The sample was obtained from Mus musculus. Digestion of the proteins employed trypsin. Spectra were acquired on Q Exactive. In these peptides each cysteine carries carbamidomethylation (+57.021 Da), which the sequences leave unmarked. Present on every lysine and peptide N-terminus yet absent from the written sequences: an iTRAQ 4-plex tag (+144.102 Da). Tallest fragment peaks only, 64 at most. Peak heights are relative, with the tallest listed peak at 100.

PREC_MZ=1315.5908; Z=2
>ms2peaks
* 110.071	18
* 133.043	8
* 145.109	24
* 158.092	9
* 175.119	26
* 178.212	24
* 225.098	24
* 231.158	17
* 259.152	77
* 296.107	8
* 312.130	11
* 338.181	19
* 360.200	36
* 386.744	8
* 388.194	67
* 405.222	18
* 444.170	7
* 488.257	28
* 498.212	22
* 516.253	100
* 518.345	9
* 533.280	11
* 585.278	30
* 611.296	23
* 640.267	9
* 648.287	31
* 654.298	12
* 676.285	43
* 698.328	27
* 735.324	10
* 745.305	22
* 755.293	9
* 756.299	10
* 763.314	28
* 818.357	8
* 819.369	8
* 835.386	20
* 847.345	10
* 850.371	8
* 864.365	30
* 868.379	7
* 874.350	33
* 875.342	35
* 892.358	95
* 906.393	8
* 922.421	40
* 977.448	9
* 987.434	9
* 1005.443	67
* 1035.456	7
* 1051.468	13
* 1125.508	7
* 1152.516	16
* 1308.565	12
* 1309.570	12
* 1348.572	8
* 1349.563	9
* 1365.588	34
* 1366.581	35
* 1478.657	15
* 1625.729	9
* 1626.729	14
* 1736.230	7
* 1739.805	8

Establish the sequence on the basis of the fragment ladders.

Neutral mass 2629.167 Da (precursor m/z 1315.5908, 2+).

The y series goes from the C-terminus, and its starting value is water plus a proton (19.018):
y1 175.119: +156.101 = R
y2 338.181: +163.062 = Y
y3 498.212: +160.031 = C(+57.02)
y4 611.296: +113.084 = L/I
y5 698.328: +87.032 = S
y6 835.386: +137.058 = H
y7 922.421: +87.035 = S
y8 1051.468: +129.047 = E
y 1308.565: +257.097 = a gap (could be A + W, or C(+57.02) + P, or E + Q, in either order)
y 1365.588: +57.023 = G
y 1478.657: +113.069 = L/I
y 1625.729: +147.072 = F
Remainder from the last y ion to MH+: 1004.45 = unidentified residues

Take a proton (1.007) as the start and read the b series from the N-terminus:
b1 259.152: +258.145 = N with the terminal +144.10
b2 388.194: +129.042 = E
b3 516.253: +128.059 = Q
b4 676.285: +160.032 = C(+57.02)
b5 763.314: +87.029 = S
b6 892.358: +129.044 = E
b7 1005.443: +113.085 = L/I
b8 1152.516: +147.073 = F

These singly charged ions give only part of the sequence: NEQCSELFLG[gap 257.097]ESHSLCYR. L stands for leucine or isoleucine, which have the same mass.

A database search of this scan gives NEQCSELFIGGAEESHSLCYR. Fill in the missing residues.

GAE weighs 257.101, for the gap of 257.097.
Peptide mass: 2629.166 Da (calculated).

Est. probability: 0.99
Peak labels: 175.119 (y_1) | 338.181 (y_2) | 498.212 (y_3) | 611.296 (y_4) | 698.328 (y_5) | 835.386 (y_6) | 922.421 (y_7) | 1051.468 (y_8) | 1308.565 (y_11) | 1365.588 (y_12) | 1478.657 (y_13) | 1625.729 (y_14) | 259.152 (b_1) | 388.194 (b_2) | 516.253 (b_3) | 676.285 (b_4) | 763.314 (b_5) | 892.358 (b_6) | 1005.443 (b_7) | 1152.516 (b_8) | 158.092 (y_1-17) | 818.357 (y_6-17) | 745.305 (b_5-18) | 874.350 (b_6-18) | 987.434 (b_7-18) | 231.158 (a_1) | 360.200 (a_2) | 488.257 (a_3) | 648.287 (a_4) | 735.324 (a_5) | 864.365 (a_6) | 977.448 (a_7) | 225.098 (internal SH) | 312.130 (internal SHS) | 110.071 (H immonium) | 133.043 (C(cam) immonium) | 145.109 (tag ion) | 1309.570 (y_11+i) | 1366.581 (y_12+i) | 1626.729 (y_14+i)